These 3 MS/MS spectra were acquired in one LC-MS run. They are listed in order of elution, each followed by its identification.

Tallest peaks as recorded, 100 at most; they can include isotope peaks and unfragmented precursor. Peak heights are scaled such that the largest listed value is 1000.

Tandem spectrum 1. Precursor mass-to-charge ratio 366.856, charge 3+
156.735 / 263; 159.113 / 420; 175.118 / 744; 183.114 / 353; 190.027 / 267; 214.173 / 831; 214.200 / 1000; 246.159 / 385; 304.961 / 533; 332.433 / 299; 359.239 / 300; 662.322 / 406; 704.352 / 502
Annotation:
- y1 +R, 175.118
- y2 +A, 246.159
- y3 +L, 359.239
- y6 +TDE, 704.352
Sequences that fit:
1. ASVHTDELAR: 0.90
Share of listed intensity explained: 31%; Stretches of unproven order: A1-H4, T5-E7

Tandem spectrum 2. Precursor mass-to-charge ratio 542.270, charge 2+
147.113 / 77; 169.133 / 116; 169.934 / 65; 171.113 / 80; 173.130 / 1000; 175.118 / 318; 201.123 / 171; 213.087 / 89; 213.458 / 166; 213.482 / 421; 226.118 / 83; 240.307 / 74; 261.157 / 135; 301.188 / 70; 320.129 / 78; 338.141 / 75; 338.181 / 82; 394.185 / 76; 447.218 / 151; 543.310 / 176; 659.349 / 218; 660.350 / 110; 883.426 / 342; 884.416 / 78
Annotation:
- y1 +K, 147.113
- y2 +N, 261.157
- y4 +GE, 447.218
- y8, 883.426
- b2 +TV, 201.123
- a2, 173.130
Sequences that fit:
1. TVSSYVGENK: 0.90
Share of listed intensity explained: 44%; Source protein: Probable succinyl-CoA:3-ketoacid coenzyme A transferase subunit A (scoA, P9WPW5); Organism: Mycobacterium tuberculosis; Stretches of unproven order: T1-V2, S3-V6, G7-E8

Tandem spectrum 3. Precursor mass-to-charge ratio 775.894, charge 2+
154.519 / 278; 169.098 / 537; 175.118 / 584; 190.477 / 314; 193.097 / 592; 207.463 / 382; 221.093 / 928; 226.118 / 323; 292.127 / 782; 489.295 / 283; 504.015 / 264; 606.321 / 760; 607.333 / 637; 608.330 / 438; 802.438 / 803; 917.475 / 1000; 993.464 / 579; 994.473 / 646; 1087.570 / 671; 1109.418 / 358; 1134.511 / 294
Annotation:
- y1 +R, 175.118
- y8, 802.438
- y9 +D, 917.475
- y11 +GI, 1087.570
- b2 +GY, 221.093
- b3 +A, 292.127
- a2, 193.097
Sequences that fit:
1. GYAATGIDGSVAAIER: 0.90
Share of listed intensity explained: 47%; Stretches of unproven order: G1-Y2, A4-T5, G6-I7, G9-E15

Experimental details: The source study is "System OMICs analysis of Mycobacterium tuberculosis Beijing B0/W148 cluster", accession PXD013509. Taxon: Mycobacterium tuberculosis. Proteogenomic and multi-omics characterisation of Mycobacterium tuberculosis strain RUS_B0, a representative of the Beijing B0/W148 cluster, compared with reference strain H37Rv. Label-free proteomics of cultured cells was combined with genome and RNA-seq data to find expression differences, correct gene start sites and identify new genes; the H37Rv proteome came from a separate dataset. Recorded for this sample: material: cells; medium: Middlebrook 7H9 with OADC; extract: whole-cell lysate, in-gel trypsin digest. Digest: trypsin. Instrument: Q Exactive.